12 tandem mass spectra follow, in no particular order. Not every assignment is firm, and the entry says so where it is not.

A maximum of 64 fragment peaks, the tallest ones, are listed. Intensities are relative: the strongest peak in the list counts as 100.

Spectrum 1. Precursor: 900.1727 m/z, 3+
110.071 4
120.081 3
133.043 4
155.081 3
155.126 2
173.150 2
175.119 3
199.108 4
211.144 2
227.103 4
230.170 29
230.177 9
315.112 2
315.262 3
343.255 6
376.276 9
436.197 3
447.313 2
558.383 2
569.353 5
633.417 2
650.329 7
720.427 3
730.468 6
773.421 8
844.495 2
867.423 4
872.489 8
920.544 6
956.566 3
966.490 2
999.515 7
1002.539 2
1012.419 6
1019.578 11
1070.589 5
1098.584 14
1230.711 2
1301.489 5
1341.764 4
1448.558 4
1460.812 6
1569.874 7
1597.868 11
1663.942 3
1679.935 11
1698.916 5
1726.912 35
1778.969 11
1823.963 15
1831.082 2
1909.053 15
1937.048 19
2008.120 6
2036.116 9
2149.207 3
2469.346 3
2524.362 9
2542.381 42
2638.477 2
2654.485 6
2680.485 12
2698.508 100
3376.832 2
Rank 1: (+229.16)-SETK(+229.16)DLLFRDDTVC(+57.02)LAK(+229.16) - 0.90
Calculated mass: 2697.4980 Da; Precursor error: -0.6 ppm; Observed mass: 2697.496 Da
Marked peaks: 376.276: y1; 447.313: y2; 720.427: y4; 920.544: y6; 1679.935: y12; 1019.578: b5; 1663.942: b10; 1778.969: b11; 2698.508: precursor; 120.081: immonium F; 133.043: immonium C(cam); 230.170: intact tag

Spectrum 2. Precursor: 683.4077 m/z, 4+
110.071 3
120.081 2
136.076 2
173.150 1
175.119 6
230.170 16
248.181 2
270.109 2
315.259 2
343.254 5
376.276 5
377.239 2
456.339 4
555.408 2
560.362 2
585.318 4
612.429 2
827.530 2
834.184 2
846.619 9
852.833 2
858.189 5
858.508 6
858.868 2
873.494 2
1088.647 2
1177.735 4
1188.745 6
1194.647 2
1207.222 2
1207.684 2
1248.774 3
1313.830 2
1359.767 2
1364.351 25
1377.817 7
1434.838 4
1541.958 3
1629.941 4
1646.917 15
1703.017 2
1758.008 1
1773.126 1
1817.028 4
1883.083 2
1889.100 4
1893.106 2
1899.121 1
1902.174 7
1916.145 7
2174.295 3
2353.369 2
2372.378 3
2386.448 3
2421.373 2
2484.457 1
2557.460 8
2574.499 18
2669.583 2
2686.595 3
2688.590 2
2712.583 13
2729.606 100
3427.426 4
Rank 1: (+229.16)-K(+229.16)TERDELLK(+229.16)DLQQSIAR - 0.90
Calculated mass: 2729.6008 Da; Precursor error: +0.3 ppm; Observed mass: 2729.602 Da
Marked peaks: 175.119: y1; 1758.008: y13; 1088.647: b5; 1916.145: b10; 2372.378: b14; 852.833: b16+++; 1899.121: b10-NH3; 230.170: intact tag

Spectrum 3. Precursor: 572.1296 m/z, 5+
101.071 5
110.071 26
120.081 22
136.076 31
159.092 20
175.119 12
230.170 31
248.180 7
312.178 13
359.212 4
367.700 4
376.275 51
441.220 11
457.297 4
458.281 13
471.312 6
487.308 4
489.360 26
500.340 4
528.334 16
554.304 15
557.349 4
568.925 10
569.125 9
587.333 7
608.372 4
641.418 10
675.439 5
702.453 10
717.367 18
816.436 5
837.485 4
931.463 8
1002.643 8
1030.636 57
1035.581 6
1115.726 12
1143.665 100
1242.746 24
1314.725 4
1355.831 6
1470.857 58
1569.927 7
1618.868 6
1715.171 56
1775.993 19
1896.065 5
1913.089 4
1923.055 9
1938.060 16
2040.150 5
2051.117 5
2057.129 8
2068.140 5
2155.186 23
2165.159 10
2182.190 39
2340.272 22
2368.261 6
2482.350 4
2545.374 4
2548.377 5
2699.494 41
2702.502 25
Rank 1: (+229.16)-K(+229.16)DVGRPQPGRENFQNWLK(+229.16) - 0.90
Calculated mass: 2855.6127 Da; Precursor error: -0.4 ppm; Observed mass: 2855.612 Da
Marked peaks: 376.275: y1; 489.360: y2; 675.439: y3; 2155.186: y16; 702.453: b2; 2068.140: b14; 2182.190: b15; 2368.261: b16; 1775.993: b12-NH3; 1923.055: b13-NH3; 2051.117: b14-NH3; 2165.159: b15-NH3; 2040.150: a14; 2340.272: a16; 101.071: immonium Q; 120.081: immonium F; 159.092: immonium W; 230.170: intact tag

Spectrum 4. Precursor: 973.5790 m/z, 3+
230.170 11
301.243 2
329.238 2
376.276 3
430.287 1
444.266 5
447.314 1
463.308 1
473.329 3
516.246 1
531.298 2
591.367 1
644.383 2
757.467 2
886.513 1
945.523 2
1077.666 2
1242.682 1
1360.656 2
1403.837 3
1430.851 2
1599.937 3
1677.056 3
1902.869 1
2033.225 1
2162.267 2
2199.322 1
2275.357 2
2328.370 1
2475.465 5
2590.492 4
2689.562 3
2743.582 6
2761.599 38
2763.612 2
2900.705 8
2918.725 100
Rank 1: (+229.16)-VDSLLENLEK(+229.16)IEK(+229.16)EQSK(+229.16) - 0.99
Calculated mass: 2917.7147 Da; Precursor error: +0.2 ppm; Observed mass: 2917.715 Da
Marked peaks: 376.276: y1; 463.308: y2; 591.367: y3; 1077.666: y5; 1677.056: y8; 2033.225: y11; 2162.267: y12; 2275.357: y13; 2475.465: y15; 2590.492: y16; 329.238: b1; 444.266: b2; 531.298: b3; 644.383: b4; 757.467: b5; 886.513: b6; 1242.682: b9; 1599.937: b10; 2199.322: b13; 2328.370: b14; 301.243: a1; 2918.725: precursor; 230.170: intact tag

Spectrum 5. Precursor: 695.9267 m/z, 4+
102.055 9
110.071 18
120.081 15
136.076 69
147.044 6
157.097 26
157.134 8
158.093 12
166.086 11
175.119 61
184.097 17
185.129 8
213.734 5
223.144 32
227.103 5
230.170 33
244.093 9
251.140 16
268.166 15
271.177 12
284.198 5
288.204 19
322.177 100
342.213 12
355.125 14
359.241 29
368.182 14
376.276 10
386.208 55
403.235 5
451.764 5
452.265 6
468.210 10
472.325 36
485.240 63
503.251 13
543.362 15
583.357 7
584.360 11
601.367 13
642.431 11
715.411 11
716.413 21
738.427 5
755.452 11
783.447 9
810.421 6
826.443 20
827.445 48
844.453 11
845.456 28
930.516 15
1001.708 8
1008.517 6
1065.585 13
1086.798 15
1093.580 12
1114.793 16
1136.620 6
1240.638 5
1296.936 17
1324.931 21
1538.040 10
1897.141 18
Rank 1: (+229.16)-K(+229.16)GK(+229.16)LPIVNEDDELVAIIAR - 0.95
Calculated mass: 2779.6780 Da; Precursor error: -0.1 ppm; Observed mass: 2779.678 Da
Marked peaks: 175.119: y1; 359.241: y3; 472.325: y4; 543.362: y5; 642.431: y6; 1001.708: b3; 1114.793: b4; 1324.931: b6; 1538.040: b8; 1897.141: b11; 158.093: y1-NH3; 342.213: y3-NH3; 1086.798: a4; 1296.936: a6; 284.198: internal LVA; 102.055: immonium E; 230.170: intact tag

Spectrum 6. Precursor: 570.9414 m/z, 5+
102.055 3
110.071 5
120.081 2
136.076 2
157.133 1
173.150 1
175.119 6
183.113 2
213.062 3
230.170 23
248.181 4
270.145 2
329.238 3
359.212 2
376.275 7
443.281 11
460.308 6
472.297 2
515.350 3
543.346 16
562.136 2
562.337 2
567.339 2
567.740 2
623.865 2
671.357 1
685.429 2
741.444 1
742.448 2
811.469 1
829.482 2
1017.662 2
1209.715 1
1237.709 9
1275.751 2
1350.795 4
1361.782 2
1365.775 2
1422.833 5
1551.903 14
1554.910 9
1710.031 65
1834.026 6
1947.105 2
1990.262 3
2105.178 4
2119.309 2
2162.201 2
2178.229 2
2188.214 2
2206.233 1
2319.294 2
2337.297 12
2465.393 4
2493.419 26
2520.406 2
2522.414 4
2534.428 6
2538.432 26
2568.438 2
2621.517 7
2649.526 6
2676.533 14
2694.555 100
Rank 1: (+229.16)-ELMEEK(+229.16)K(+229.16)EEITGTLRK(+229.16) - 0.90
Calculated mass: 2849.6708 Da; Precursor error: -0.0 ppm; Observed mass: 2849.671 Da
Marked peaks: 376.275: y1; 1017.662: y7; 1275.751: y9; 1990.262: y11; 2119.309: y12; 359.212: b1; 472.297: b2; 1834.026: b9; 1947.105: b10; 2105.178: b12; 2206.233: b13; 2319.294: b14; 515.350: y2-NH3; 2188.214: b13-H2O; 2178.229: a13; 567.339: precursor-H2O^5; 102.055: immonium E; 230.170: intact tag

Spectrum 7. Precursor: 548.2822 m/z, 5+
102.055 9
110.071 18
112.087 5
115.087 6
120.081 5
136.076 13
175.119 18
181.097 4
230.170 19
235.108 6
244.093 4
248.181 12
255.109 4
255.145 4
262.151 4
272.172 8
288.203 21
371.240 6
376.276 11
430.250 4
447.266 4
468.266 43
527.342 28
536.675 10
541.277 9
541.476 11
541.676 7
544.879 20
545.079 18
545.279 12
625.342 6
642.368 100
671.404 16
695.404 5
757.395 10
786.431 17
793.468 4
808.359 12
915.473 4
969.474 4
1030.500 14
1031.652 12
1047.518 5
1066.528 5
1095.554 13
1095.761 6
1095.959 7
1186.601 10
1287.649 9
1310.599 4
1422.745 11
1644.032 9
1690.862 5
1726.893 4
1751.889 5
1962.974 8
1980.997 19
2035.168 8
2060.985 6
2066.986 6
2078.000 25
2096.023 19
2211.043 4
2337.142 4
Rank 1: (+229.16)-RLGDDEDREPSLRPDDDRVPR - 0.99
Calculated mass: 2736.3742 Da; Precursor error: +0.1 ppm; Observed mass: 2736.375 Da
Marked peaks: 175.119: y1; 272.172: y2; 371.240: y3; 527.342: y4; 642.368: y5; 757.395: y6; 969.474: y8; 1422.745: y12; 2066.986: y17; 671.404: b4; 786.431: b5; 915.473: b6; 1030.500: b7; 1186.601: b8; 1980.997: b15; 2096.023: b16; 2211.043: b17; 255.145: y2-NH3; 625.342: y5-NH3; 1690.862: y14-NH3; 1751.889: b13-NH3; 1962.974: b15-H2O; 2078.000: b16-H2O; 544.879: precursor-NH3^5; 102.055: immonium E; 112.087: immonium R-NH3; 230.170: intact tag; 545.079: precursor-NH3^5 M+1; 545.279: precursor-NH3^5 M+2

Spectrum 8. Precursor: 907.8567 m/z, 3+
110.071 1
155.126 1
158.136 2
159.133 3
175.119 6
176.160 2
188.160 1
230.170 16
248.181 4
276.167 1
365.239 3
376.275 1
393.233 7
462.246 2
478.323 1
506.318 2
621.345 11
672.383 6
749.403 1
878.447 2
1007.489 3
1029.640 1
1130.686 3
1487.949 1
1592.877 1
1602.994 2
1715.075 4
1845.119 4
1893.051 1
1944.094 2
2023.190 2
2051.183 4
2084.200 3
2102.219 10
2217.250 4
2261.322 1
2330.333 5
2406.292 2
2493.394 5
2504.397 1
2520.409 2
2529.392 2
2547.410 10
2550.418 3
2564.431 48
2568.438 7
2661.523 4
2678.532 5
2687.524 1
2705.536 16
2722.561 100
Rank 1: (+229.16)-YIDQEELNK(+229.16)TK(+229.16)PIWTR - 0.99
Calculated mass: 2720.5470 Da; Precursor error: +0.5 ppm; Observed mass: 2720.548 Da
Marked peaks: 175.119: y1; 276.167: y2; 462.246: y3; 672.383: y5; 1029.640: y6; 1130.686: y7; 1487.949: y8; 1715.075: y10; 393.233: b1; 506.318: b2; 621.345: b3; 749.403: b4; 878.447: b5; 1007.489: b6; 2084.200: y13-NH3; 365.239: a1; 478.323: a2; 230.170: intact tag

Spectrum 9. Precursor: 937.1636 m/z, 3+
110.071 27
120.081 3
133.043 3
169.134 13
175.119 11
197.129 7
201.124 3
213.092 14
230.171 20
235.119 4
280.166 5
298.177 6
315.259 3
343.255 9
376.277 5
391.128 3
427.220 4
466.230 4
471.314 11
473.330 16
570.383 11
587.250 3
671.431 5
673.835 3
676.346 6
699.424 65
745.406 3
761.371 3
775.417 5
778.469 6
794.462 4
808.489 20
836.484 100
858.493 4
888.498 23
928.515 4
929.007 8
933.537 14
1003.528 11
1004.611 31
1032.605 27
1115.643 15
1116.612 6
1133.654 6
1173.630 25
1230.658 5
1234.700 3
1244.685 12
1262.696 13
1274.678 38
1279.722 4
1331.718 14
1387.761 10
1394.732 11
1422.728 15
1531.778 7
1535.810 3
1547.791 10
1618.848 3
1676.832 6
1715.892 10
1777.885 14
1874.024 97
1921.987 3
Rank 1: (+229.16)-LQVEHPVTEC(+57.02)ITGLDLVQEMIR - 0.99
Calculated mass: 2808.4717 Da; Precursor error: -1.0 ppm; Observed mass: 2808.469 Da
Marked peaks: 175.119: y1; 676.346: y5; 775.417: y6; 888.498: y7; 1003.528: y8; 1116.612: y9; 1173.630: y10; 1274.678: y11; 1387.761: y12; 1547.791: y13; 1676.832: y14; 1777.885: y15; 343.255: b1; 471.314: b2; 570.383: b3; 699.424: b4; 836.484: b5; 933.537: b6; 1032.605: b7; 1133.654: b8; 1262.696: b9; 1422.728: b10; 1535.810: b11; 1921.987: b15; 1115.643: b8-H2O; 1244.685: b9-H2O; 1618.848: b12-H2O; 315.259: a1; 671.431: a4; 808.489: a5; 1004.611: a7; 1234.700: a9; 1394.732: a10; 169.134: internal PV-CO; 197.129: internal PV; 201.124: internal VT; 235.119: internal HP; 280.166: internal PVT-H2O; 298.177: internal PVT; 391.128: internal TEC(+57.02); 427.220: internal PVTE; 587.250: internal PVTEC(+57.02); 110.071: immonium H; 133.043: immonium C(cam); 230.171: intact tag

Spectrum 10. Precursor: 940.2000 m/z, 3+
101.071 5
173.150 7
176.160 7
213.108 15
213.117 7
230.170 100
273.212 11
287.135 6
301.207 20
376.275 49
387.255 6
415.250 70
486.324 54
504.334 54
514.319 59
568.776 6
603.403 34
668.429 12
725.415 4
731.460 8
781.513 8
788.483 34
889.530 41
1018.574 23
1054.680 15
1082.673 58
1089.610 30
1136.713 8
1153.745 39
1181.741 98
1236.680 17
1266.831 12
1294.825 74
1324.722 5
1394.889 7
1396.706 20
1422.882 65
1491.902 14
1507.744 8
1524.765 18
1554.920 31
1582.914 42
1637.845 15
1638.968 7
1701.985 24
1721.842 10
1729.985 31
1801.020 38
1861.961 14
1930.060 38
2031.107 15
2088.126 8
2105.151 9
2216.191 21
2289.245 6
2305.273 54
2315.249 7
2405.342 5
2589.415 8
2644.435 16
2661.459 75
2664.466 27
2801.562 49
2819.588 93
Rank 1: (+229.16)-ANVPNK(+229.16)VIQC(+57.02)FAETGQVQK(+229.16) - 0.99
Calculated mass: 2817.5780 Da; Precursor error: +0.1 ppm; Observed mass: 2817.578 Da
Marked peaks: 376.275: y1; 504.334: y2; 603.403: y3; 731.460: y4; 788.483: y5; 889.530: y6; 1018.574: y7; 1089.610: y8; 1236.680: y9; 1396.706: y10; 1524.765: y11; 1637.845: y12; 2305.273: y16; 301.207: b1; 415.250: b2; 514.319: b3; 725.415: b5; 1082.673: b6; 1181.741: b7; 1294.825: b8; 1422.882: b9; 1582.914: b10; 1729.985: b11; 1801.020: b12; 1930.060: b13; 2031.107: b14; 2088.126: b15; 2216.191: b16; 2315.249: b17; 1507.744: y11-NH3; 273.212: a1; 387.255: a2; 486.324: a3; 1054.680: a6; 1153.745: a7; 1266.831: a8; 1394.889: a9; 1554.920: a10; 1701.985: a11; 287.135: internal TGQ; 668.429: internal VPNK(+229.16); 781.513: internal PNK(+229.16)VI; 101.071: immonium Q; 230.170: intact tag

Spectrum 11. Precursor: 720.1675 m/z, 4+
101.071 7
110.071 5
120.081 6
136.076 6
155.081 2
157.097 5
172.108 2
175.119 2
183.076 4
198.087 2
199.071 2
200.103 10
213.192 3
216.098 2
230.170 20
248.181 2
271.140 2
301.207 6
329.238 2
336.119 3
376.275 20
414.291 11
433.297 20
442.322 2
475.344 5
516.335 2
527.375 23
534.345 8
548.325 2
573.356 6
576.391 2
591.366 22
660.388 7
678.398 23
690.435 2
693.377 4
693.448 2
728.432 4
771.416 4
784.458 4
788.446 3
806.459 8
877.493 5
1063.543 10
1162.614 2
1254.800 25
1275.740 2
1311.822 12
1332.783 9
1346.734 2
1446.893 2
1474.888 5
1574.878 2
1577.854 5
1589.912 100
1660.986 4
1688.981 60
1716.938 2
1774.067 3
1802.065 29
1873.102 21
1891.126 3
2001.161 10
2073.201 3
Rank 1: (+229.16)-AILPC(+57.02)IK(+229.16)GYDVIAQAQSGTGK(+229.16) - 0.85 / (+229.16)-AIIPC(+57.02)IK(+229.16)GYDVIAQAQSGTGK(+229.16) - 0.10
I/L variants: identical fragment masses.
Calculated mass: 2876.6402 Da; Precursor error: +0.2 ppm; Observed mass: 2876.641 Da
Marked peaks for the leading candidate: 376.275: y1; 433.297: y2; 534.345: y3; 591.366: y4; 678.398: y5; 806.459: y6; 877.493: y7; 301.207: b1; 414.291: b2; 527.375: b3; 784.458: b5; 1254.800: b7; 1311.822: b8; 1474.888: b9; 1589.912: b10; 1688.981: b11; 1802.065: b12; 1873.102: b13; 2001.161: b14; 516.335: y3-H2O; 573.356: y4-H2O; 660.388: y5-H2O; 788.446: y6-H2O; 693.377: y12-H2O++; 1446.893: a9; 1660.986: a11; 1774.067: a12; 172.108: internal AQ-CO; 198.087: internal QS-H2O; 200.103: internal AQ; 216.098: internal QS; 271.140: internal AQA; 336.119: internal GYD; 728.432: internal PC(+57.02)IK(+229.16); 101.071: immonium Q; 136.076: immonium Y; 230.170: intact tag

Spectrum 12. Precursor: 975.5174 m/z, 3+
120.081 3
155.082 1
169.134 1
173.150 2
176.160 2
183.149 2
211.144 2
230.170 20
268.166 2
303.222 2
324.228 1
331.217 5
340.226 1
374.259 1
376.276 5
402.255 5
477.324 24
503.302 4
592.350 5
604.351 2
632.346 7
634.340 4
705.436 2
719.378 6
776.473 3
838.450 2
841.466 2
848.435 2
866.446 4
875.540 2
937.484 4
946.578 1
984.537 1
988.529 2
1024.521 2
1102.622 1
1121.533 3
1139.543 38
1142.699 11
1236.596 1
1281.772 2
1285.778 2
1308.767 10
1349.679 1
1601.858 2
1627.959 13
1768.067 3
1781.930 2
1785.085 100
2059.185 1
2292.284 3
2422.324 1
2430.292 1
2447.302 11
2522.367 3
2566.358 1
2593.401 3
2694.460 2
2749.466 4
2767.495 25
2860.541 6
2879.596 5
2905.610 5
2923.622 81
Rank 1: (+229.16)-ISYFTFIGTPVQATNM(+15.99)NDFK(+229.16)R - 0.60 / none of these - 0.40
Observed mass: 2923.530 Da
Marked peaks: 340.226: y3++; 841.466: b5; 988.529: b6; 776.473: y4-H2O; 1601.858: y12-CH4SO; 120.081: immonium F; 230.170: intact tag

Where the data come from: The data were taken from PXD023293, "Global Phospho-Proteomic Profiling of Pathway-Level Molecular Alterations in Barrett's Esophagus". Origin (species): Homo sapiens. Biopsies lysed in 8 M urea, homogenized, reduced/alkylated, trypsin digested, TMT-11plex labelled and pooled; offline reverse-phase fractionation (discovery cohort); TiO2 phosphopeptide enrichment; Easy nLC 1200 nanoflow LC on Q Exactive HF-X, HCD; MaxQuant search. The sample was digested using trypsin. Spectrometer: Q Exactive HF-X. Multiply charged fragments may be listed at their singly charged m/z, since the data were charge-deconvoluted.